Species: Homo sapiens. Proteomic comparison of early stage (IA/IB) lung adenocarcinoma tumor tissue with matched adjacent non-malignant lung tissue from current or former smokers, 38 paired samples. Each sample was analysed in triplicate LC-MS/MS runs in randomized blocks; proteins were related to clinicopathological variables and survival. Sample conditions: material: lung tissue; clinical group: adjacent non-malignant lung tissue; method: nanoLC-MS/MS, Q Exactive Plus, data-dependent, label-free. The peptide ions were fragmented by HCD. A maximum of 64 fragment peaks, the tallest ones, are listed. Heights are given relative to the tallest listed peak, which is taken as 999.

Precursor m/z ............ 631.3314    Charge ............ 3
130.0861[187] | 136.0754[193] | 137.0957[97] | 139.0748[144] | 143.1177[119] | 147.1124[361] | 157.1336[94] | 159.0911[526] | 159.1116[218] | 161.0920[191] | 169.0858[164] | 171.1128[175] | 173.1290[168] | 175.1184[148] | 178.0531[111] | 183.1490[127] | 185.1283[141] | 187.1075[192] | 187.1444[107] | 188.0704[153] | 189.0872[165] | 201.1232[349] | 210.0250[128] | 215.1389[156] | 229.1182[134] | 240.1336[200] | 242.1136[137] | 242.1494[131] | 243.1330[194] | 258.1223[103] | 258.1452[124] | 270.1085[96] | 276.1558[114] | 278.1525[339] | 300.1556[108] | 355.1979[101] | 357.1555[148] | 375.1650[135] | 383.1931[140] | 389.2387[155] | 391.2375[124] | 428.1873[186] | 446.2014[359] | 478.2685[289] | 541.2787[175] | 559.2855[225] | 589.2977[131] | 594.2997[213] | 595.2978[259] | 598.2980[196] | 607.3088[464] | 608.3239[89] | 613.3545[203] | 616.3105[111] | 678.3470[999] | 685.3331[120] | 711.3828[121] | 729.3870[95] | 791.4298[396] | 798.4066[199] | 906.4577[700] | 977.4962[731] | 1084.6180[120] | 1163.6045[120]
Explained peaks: 130.0861 = y1-17; 143.1177 = int. IG-28; 147.1124 = y1; 157.1336 = int. AI-28; 159.0911 = Imm-W; 159.1116 = int. SV-28; 161.0920 = a2; 171.1128 = int. IG; 173.1290 = int. LS-28; 185.1283 = int. AI; 187.1075 = int. SV; 189.0872 = b2; 201.1232 = int. LS; 229.1182 = int. DL; 240.1336 = int. GLS-18; 242.1494 = int. AIG; 258.1223 = int. WA; 258.1452 = int. GLS; 278.1525 = y2; 300.1556 = int. ADL; 357.1555 = b3-18; 375.1650 = b3; 391.2375 = y3; 428.1873 = b4-18; 446.2014 = b4; 478.2685 = y4; 541.2787 = b5-18; 559.2855 = b5; 589.2977 = y5-18; 598.2980 = b6-18; 607.3088 = y5; 616.3105 = b6; 678.3470 = y6; 711.3828 = b7-18; 729.3870 = b7; 791.4298 = y7; 798.4066 = b8-18; 906.4577 = y8; 977.4962 = y9; 1163.6045 = y11
Peptide candidates:
1) TSWAIGLSVADLAESIMK | almost certain, 99%
PTMs: none
Formula: C84H138N20O27S
Monoisotopic mass: 1890.9761 Da
Mass error: -2.0 ppm
Cleavages seen: 15 of 17
Observed mass: 1890.972 Da